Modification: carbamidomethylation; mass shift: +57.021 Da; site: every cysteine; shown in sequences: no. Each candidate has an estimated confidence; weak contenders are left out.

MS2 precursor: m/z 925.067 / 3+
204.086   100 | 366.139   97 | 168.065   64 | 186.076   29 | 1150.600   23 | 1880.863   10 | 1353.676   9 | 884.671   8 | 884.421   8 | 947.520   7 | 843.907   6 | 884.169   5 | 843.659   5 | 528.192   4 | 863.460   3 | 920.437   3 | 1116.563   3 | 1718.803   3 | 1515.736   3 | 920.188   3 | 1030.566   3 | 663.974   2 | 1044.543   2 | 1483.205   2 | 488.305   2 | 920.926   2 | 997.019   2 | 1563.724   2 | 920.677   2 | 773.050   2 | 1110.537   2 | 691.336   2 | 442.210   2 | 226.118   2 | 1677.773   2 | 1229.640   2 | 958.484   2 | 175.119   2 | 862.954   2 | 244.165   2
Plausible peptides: unidentified
Precursor neutral mass: 2772.179 Da

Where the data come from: Enzyme: trypsin. The fragments were produced by HCD.